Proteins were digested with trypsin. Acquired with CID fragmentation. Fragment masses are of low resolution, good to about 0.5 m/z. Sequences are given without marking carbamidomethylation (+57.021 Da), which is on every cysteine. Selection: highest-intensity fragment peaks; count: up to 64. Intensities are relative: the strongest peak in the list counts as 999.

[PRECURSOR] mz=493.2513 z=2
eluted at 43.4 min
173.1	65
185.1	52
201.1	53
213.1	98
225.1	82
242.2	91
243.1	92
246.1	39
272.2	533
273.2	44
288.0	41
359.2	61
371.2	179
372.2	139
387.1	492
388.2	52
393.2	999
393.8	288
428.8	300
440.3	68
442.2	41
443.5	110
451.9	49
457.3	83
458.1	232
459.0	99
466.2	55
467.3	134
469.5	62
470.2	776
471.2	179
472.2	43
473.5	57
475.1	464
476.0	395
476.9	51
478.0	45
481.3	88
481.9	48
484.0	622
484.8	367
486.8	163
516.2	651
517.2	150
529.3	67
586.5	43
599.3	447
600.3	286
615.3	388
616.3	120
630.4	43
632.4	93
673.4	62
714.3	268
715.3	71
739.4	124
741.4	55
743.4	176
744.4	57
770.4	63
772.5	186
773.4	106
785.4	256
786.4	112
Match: [Acetyl]-SLQVEDPR [near certain, 99%]
Modified residues: acetylation on the N-terminus
Calculated mass: 984.4876 Da
Mass error: +0.4 ppm
Measured neutral mass: 984.488 Da
Annotated peaks: b4 (470.2) | y4 (516.2) | precursor-H2O^2 (484.0) | y2 (272.2) | y3 (387.1) | b5 (599.3) | y5 (615.3) | y7^2 (428.8) | b6 (714.3) | b3 (371.2) | b4 iso1 (471.2) | y6 (743.4) | y4 iso1 (517.2) | y5 iso1 (616.3) | b2 (243.1) | b2-H2O (225.1) | b6 iso1 (715.3) | y6 iso1 (744.4) | y3 iso1 (388.2) | a4 (442.2)